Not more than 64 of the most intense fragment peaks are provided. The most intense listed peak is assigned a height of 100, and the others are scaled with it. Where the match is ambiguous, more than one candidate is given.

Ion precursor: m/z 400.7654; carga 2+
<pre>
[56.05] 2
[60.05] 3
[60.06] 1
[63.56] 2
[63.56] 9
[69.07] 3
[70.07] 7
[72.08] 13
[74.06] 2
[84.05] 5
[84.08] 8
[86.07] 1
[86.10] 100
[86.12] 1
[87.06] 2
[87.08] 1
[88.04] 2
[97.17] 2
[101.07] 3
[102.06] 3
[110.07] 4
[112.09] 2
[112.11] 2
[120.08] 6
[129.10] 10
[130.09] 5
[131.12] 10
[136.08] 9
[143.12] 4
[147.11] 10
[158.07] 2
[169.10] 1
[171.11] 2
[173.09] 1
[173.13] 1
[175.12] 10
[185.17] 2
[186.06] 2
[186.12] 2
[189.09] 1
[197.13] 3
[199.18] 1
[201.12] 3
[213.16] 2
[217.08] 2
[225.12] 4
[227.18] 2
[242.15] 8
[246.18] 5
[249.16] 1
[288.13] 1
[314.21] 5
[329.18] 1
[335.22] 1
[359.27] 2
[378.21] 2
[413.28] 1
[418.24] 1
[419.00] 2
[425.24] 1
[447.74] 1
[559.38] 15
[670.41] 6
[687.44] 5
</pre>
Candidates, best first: {"LQSLLVK": "99%"}
Modified residues: none; Molecular formula: C37H69N9O10; Monoisotopic mass: 799.5167 Da; Precursor mass error: -0.6 ppm; Matched intensity: 67%; Bond coverage: 6 of 6; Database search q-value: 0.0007; Protein: Ero1-like protein (Ero1L, Q9V3A6); Species: Drosophila melanogaster; Order not fixed by the main ion series: none
Assigned peaks: immonium S (60.05); immonium V (72.08); immonium Q-NH3 (84.05); immonium K-NH3 (84.08); immonium L/I (86.10); immonium Q (101.07); y1-H2O (129.10); y1-NH3 (130.09); y1 (147.11); SL-CO internal (173.13); LV-CO internal (185.17); LL-CO internal (199.18); SL internal (201.12); LV internal (213.16); b2-NH3 (225.12); LL internal (227.18); b2 (242.15); y2 (246.18); SLL internal (314.21); b3 (329.18); y6-H2O++ (335.22); y3 (359.27); SLLV internal (413.28); b4-NH3 (425.24); y5 (559.38); y6-NH3 (670.41); y6 (687.44)

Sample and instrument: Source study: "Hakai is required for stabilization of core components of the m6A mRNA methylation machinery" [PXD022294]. Origin (species): Drosophila melanogaster. The sample: strain: S2R+; material: cells; genotype: control knockdown (lacZ dsRNA). Digestion: trypsin. Fragment spectra were generated by HCD and measured on Q Exactive Plus.